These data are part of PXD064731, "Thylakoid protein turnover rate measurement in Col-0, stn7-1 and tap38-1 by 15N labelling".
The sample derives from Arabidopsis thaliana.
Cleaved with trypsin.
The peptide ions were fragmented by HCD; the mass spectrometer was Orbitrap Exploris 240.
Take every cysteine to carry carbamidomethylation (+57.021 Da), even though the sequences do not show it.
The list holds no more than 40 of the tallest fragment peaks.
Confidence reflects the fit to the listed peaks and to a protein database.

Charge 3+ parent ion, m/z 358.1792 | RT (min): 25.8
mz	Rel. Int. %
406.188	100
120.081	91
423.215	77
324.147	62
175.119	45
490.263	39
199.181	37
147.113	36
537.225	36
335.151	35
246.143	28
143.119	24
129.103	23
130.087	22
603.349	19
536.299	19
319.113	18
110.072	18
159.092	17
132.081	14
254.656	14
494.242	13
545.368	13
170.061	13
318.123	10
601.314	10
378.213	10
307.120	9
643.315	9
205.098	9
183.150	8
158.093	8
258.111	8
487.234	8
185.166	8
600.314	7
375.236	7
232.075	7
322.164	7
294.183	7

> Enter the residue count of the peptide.
The peptide is 8 residues long.

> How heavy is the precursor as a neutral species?
1071.516 Da, where the mass equals 3 times (m/z − 1.00728).

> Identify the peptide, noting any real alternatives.
WHVIMACR, confident, 99%

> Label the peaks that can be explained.
imm(H) (110.07); y1-NH3 (158.09); imm(W) (159.09); y1 (175.12); AC internal (232.08); y2-NH3 (318.12); b2 (324.15); y2 (335.15); y3 (406.19); b3 (423.22); b4 (536.30); y4 (537.23)

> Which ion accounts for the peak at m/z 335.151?
m/z 335.151: y2, the last 2 residues (CR), charge 1+.

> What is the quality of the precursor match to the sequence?
Referenced to the computed m/z of 358.1775, the error is +4.8 ppm.

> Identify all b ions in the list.
b2, b3 and b4.